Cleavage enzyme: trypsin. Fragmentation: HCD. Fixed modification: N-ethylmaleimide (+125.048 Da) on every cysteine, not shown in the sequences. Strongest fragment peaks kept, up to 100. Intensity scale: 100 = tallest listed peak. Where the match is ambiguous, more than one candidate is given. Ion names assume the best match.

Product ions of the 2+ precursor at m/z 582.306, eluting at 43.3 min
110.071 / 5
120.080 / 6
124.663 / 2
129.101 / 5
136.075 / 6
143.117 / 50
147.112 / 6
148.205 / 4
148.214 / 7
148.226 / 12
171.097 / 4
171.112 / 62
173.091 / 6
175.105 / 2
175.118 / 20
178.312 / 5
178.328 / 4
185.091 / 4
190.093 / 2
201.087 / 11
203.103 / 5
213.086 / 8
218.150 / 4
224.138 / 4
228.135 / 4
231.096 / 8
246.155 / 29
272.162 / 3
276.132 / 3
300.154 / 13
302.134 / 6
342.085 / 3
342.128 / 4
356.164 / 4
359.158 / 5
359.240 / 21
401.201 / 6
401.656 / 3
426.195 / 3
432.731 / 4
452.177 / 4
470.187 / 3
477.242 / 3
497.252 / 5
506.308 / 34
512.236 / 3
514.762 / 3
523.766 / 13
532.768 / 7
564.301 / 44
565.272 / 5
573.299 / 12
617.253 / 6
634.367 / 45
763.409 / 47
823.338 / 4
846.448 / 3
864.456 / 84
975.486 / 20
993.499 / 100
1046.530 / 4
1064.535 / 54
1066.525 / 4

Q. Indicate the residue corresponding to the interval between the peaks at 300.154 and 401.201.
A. Spacing 101.047 -> threonine (T), residue mass 101.048.

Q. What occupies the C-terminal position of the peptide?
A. Arginine, symbol R.

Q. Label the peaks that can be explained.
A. 175.118 [y1] | 246.155 [y2] | 359.240 [y3] | 506.308 [y4] | 634.367 [y5] | 763.409 [y6] | 864.456 [y7] | 432.731 [y7++] | 993.499 [y8] | 497.252 [y8++] | 1064.535 [y9] | 532.768 [y9++] | 171.112 [b2] | 300.154 [b3] | 401.201 [b4] | 846.448 [y7-H2O] | 975.486 [y8-H2O] | 1046.530 [y9-H2O] | 523.766 [y9-H2O++] | 512.236 [b5-H2O] | 143.117 [a2] | 272.162 [a3] | 573.299 [p-H2O++] | 173.091 [internal AE-CO] | 201.087 [internal AE] | 203.103 [internal ET-CO] | 213.086 [internal ET-H2O] | 231.096 [internal ET] | 276.132 [internal QF] | 302.134 [internal AET] | 359.158 [internal TEQ] | 120.080 [Imm-F]

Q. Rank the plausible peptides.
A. VAETEQFLAR
Assignment confidence: almost certain, 99%